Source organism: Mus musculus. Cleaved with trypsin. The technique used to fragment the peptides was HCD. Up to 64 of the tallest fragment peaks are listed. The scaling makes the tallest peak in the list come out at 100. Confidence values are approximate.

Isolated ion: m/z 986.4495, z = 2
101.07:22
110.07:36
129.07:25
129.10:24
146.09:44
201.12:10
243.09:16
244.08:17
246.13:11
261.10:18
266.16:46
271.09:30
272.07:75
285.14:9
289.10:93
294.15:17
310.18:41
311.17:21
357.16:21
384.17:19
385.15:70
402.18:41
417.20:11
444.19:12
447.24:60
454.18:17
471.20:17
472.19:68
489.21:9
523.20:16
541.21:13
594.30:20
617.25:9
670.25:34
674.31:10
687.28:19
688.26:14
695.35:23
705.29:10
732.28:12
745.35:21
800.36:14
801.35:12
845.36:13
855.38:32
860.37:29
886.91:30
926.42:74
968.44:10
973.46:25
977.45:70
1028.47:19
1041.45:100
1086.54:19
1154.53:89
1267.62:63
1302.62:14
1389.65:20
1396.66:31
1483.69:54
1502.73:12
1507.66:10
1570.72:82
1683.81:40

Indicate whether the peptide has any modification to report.
Yes. Present: carbamidomethylation on C2 and carbamidomethylation on C11.

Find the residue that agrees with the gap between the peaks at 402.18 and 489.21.
The interval measures 87.03 and matches serine (S), residue mass 87.03.

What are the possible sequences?
QC(+57.02)LSSELLDAC(+57.02)TFHKY 0.99

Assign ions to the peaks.
101.07: a1 | 110.07: imm. H | 201.12: internal LS | 261.10: a2 | 266.16: internal HK | 271.09: b2-18 | 272.07: b2-17 | 285.14: internal FH | 289.10: b2 | 310.18: y2 | 384.17: b3-18 | 385.15: b3-17 | 402.18: b3 | 417.20: internal LSSE | 447.24: y3 | 471.20: b4-18 | 472.19: b4-17 | 489.21: b4 | 594.30: y4 | 687.28: b6-18 | 688.26: b6-17 | 695.35: y5 | 705.29: b6 | 800.36: b7-18 | 801.35: b7-17 | 855.38: y6 | 886.91: b15-18^2 | 926.42: y7 | 977.45: prec-18^2 | 1028.47: b9-18 | 1041.45: y8 | 1154.53: y9 | 1267.62: y10 | 1396.66: y11 | 1483.69: y12 | 1507.66: b13-18 | 1570.72: y13 | 1683.81: y14

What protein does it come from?
Inhibitor of carbonic anhydrase (Inhca, Q9DBD0), residues 685 to 700.

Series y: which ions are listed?
y2, y3, y4, y5, y6, y7, y8, y9, y10, y11, y12, y13 and y14.

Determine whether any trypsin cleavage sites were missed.
1, namely after K15.

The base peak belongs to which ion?
m/z 1041.45 is identified as y8, representing the last 8 residues (DACTFHKY), charge 1+.